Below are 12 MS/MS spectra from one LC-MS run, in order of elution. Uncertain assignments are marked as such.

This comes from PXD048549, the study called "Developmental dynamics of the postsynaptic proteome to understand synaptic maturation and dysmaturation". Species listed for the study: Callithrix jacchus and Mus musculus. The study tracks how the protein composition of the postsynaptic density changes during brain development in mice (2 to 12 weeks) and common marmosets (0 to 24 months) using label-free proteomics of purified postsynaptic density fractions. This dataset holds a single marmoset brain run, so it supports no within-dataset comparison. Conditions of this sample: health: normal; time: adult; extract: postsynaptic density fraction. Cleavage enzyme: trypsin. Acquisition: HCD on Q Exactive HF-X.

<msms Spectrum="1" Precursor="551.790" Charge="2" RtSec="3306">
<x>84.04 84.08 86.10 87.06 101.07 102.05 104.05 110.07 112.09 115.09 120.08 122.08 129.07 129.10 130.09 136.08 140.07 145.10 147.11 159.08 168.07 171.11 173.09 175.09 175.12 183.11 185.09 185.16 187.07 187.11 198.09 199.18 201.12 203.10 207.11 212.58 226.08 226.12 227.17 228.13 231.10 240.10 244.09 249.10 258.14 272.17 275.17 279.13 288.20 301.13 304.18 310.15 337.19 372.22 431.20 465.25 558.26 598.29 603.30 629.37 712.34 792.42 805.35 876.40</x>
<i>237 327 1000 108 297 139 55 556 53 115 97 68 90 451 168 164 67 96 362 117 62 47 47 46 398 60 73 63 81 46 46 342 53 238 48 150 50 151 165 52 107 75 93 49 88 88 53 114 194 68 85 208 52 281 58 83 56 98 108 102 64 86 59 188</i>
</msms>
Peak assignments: imm L/I (86.10), imm H (110.07), imm R-NH3 (112.09), imm Y (136.08), y1 (175.12), a2 (199.18), b2 (227.17), int. DAG (244.09), y5 (603.30), y7 (805.35), y8 (876.40)
Putative peptide: LLASDAGHYR (low)

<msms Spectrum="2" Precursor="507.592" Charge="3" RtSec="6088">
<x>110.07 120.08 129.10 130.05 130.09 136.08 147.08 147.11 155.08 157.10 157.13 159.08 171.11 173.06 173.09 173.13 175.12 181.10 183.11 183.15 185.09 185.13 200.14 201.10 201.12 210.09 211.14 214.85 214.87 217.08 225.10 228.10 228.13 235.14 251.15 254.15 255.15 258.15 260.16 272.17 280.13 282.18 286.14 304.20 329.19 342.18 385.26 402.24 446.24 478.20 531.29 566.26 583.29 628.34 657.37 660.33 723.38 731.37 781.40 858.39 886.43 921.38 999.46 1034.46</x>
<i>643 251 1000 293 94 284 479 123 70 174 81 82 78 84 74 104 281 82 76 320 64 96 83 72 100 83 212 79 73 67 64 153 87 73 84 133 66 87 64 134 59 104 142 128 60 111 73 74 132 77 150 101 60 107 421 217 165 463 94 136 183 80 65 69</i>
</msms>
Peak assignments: imm H (110.07), b2 (159.08), y1 (175.12), b3-H2O (254.15), y2-NH3 (255.15), y2 (272.17), y4 (446.24), y5-NH3 (566.26), y5 (583.29), y7 (781.40), y9 (999.46)
Putative peptide: ASLLHSMPTHSSPR (very high)
Modified residues: none
Taxon: Callithrix jacchus

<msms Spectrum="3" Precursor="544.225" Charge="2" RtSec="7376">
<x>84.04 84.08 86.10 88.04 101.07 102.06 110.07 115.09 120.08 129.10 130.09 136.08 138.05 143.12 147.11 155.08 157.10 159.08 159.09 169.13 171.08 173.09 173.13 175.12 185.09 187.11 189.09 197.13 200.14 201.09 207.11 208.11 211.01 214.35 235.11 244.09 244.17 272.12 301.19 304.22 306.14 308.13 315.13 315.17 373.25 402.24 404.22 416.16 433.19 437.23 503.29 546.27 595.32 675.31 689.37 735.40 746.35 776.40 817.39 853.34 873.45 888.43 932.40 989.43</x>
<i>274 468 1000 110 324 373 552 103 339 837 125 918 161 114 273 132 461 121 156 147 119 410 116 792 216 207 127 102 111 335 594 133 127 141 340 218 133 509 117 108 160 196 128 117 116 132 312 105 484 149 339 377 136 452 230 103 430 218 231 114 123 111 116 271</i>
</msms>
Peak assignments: imm K-NH3 (84.08), imm D (88.04), y1-H2O (129.10), y1-NH3 (130.09), imm Y (136.08), y1 (147.11), a2 (207.11), b2 (235.11), b3 (306.14), y2 (308.13), y7 (853.34)
Putative peptide: AYAVVC[Carboxymethyl]DC[Carboxymethyl]K (very high)
Modified residues: carboxymethylation on C6 and carboxymethylation on C8

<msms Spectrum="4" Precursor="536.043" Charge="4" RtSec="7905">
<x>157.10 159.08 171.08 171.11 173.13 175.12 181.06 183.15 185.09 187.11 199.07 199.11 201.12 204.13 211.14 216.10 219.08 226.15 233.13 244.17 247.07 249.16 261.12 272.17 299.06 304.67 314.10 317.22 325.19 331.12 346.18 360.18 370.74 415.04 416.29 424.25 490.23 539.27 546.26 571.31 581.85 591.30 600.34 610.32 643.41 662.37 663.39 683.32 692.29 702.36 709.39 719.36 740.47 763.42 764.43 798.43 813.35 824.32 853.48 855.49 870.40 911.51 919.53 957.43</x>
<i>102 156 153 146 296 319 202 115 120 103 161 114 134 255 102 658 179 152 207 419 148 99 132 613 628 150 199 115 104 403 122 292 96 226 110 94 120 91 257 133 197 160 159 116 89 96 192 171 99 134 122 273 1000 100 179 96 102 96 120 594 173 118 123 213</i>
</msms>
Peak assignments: y3(2+) (187.11), y2-H2O (226.15), y2 (244.17), b6(2+) (360.18), b8(2+) (490.23), y5 (571.31), y11(2+) (581.85), b5 (591.30), b6 (719.36), y8 (853.48)
Putative peptide: HRPEAQPYPLVGPKPTEPK (high)
Modified residues: none
Taxon: Callithrix jacchus

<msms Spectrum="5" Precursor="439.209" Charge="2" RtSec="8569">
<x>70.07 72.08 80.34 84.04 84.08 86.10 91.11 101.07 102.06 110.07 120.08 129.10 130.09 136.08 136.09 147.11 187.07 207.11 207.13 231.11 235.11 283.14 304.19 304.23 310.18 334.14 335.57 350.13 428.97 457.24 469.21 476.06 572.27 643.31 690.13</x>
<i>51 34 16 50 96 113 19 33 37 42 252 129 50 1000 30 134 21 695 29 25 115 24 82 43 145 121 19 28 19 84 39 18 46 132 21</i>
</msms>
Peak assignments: imm K-NH3 (84.08), imm F (120.08), y1-H2O (129.10), y1-NH3 (130.09), imm Y (136.08), y1 (147.11), int. AD (187.07), a2 (207.11), b2 (235.11), y2 (310.18), int. ADF (334.14), int. YAD (350.13), y3 (457.24), y4 (572.27), y5 (643.31)
Putative peptide: AYADFYK (very high)
Modified residues: none

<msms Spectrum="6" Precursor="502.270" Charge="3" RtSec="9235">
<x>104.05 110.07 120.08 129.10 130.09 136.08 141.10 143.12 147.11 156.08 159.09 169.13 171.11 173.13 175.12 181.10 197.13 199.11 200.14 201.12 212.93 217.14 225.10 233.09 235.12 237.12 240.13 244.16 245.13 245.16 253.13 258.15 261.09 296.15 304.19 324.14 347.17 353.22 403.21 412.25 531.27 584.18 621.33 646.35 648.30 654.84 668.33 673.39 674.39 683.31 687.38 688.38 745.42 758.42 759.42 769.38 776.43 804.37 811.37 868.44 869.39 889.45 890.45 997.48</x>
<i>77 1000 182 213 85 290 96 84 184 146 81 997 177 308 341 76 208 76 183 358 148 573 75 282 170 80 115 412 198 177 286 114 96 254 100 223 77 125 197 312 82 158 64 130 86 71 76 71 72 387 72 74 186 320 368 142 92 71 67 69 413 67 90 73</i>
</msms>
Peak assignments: imm M (104.05), imm H (110.07), a2 (169.13), y1 (175.12), b2 (197.13), y3 (403.21), y4 (531.27), y11(2+) (654.84), y5 (668.33), y6 (769.38), y7 (868.44), y8 (997.48)
Putative peptide: VPPTLEVTHQPMR (very high)
Modified residues: none

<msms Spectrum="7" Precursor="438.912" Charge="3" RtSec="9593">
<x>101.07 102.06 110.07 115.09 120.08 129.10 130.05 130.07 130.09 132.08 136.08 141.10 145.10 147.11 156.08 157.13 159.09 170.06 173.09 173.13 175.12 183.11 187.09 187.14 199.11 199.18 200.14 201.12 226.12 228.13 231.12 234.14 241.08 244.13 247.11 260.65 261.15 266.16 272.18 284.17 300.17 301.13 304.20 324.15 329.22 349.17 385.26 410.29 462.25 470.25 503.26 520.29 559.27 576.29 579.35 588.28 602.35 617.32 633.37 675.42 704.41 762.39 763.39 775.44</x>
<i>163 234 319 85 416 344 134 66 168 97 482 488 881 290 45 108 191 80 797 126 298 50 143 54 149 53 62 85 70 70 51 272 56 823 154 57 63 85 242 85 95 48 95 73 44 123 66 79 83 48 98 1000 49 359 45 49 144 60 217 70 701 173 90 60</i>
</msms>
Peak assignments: imm E (102.06), imm H (110.07), imm F (120.08), y1-H2O (129.10), y1-NH3 (130.09), y1 (147.11), y2-H2O (200.14), y2-NH3 (201.12), b2 (266.16), b10-NH3(2+) (576.29), y5 (579.35)
Putative peptide: KHPEPFFTLAK (high)
Modified residues: none
Taxon: Callithrix jacchus
Probably mixed in: TAALPTFR, charge 2, m/z 438.75; its peaks: b2 (173.09), y1 (175.12), b3 (244.13), y4 (520.29), y5 (633.37), y6 (704.41)

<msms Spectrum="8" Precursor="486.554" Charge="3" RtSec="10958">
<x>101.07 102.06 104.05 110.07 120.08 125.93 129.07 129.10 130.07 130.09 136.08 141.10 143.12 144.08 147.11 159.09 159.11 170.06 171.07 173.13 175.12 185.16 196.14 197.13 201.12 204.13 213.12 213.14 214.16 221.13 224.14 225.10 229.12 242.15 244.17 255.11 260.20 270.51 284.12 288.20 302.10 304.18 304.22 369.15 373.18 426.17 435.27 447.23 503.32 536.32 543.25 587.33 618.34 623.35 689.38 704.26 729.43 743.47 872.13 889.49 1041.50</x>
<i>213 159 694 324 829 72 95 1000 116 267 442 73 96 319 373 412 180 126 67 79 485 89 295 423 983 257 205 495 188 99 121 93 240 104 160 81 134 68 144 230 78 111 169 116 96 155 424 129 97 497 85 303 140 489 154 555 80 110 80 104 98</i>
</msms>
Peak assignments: imm M (104.05), imm H (110.07), imm F (120.08), imm Y (136.08), y1 (175.12), y2 (288.20), b4 (369.15), b5 (426.17), y3 (435.27), y4 (536.32), y5 (623.35), b7 (704.26)
Putative peptide: SGSHGYDMSTFIR (very high)
Modified residues: none

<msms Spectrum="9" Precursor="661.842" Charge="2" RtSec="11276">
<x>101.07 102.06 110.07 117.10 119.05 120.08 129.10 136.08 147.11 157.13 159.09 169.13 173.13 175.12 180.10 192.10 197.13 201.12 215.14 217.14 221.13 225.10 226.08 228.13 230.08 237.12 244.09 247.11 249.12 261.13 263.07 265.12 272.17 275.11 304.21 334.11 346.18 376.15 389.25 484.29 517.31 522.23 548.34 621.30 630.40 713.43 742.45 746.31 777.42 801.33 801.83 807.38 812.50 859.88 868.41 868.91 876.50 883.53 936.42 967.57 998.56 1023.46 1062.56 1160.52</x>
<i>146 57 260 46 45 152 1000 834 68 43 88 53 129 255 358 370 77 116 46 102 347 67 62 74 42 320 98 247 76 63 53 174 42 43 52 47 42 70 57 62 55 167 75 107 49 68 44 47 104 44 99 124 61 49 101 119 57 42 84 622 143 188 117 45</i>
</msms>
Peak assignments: imm Q (101.07), y1 (175.12), b2-CH4SO (197.13), b2 (261.13), b3 (376.15), y3 (389.25), y4 (517.31), y5 (630.40), y6-CH4SO (713.43), y6 (777.42), y7-CH4SO (812.50), y7 (876.50), y8-CH4SO (883.53), y9-CH4SO (998.56), y9 (1062.56)
Putative peptide: LM[Oxidation]DAVM[Oxidation]LQLTR (high)
Modified residues: oxidation on M2 and oxidation on M6

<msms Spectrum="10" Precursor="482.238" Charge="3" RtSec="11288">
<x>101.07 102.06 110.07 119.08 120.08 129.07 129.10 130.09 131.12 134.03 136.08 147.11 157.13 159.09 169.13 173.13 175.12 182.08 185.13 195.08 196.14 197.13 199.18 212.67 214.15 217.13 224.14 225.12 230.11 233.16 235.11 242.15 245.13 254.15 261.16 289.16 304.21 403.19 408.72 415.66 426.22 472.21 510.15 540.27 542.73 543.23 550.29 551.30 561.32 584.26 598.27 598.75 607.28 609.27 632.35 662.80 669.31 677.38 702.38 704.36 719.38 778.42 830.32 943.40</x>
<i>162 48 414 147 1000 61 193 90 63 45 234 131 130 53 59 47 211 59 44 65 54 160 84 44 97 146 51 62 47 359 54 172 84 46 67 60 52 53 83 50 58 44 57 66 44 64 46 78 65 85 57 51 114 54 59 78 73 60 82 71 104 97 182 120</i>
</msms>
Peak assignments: imm Q (101.07), imm E (102.06), imm H (110.07), imm F (120.08), y1 (175.12), int. LQ-CO (214.15), a2 (233.16), int. LQ (242.15), b2 (261.16), y2 (289.16), y6(2+) (415.66), y3 (426.22), y7(2+) (472.21), y4 (540.27), y9-NH3(2+) (584.26), y5 (669.31), y6 (830.32), y7 (943.40)
Putative peptide: FLQLLC[Carboxymethyl]ENHNR (very high)
Modified residues: carboxymethylation on C6

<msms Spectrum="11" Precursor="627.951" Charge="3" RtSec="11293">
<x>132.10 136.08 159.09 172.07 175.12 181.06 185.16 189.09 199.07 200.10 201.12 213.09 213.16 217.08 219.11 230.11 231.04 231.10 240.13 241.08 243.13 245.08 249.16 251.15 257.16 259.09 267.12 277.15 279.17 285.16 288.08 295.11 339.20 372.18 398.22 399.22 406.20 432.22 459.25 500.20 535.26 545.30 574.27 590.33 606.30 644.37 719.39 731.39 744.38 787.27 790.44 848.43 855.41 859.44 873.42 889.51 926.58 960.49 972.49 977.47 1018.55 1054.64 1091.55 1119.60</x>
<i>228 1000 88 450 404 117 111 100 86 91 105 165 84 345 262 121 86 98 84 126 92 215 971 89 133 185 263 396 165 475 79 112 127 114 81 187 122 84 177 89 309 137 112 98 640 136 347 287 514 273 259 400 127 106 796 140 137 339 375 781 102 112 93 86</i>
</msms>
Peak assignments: y1 (175.12), a2 (217.08), b2 (245.08), y5 (590.33), y7 (790.44), y8 (889.51), y9 (1018.55), y10 (1119.60)
Putative peptide: DEEEEMTEVSLDATKR (high)
Modified residues: none
Taxon: Callithrix jacchus
Probably mixed in: YLEEIATQMR, charge 2, m/z 627.32; its peaks: b2 (277.15), b3 (406.20), y4 (535.26), y5 (606.30), y6 (719.39), y7 (848.43), y8 (977.47)

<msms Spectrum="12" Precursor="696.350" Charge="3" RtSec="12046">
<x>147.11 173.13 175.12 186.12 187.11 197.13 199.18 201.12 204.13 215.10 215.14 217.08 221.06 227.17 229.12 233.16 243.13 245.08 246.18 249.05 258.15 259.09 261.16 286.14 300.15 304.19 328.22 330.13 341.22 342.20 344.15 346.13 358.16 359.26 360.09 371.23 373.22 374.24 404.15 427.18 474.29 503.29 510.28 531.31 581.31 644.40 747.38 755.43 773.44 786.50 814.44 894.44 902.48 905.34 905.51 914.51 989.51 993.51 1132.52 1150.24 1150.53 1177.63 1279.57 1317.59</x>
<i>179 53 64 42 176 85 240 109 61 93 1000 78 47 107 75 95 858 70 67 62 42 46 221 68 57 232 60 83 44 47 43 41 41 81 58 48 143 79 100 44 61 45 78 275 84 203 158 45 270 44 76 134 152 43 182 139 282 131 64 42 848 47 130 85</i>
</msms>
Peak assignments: y1 (175.12), a2 (199.18), b2 (227.17), b3 (342.20), y3 (373.22), y4 (510.28), y5 (581.31)
Putative peptide: ILDEVTVEEDSYLAHPTR (high)
Modified residues: none
Probably mixed in: LEGVVFPYQPSR, charge 2, m/z 696.37; its peaks: b2 (243.13), b3 (300.15), y6 (747.38), y7 (894.44), y8 (993.51)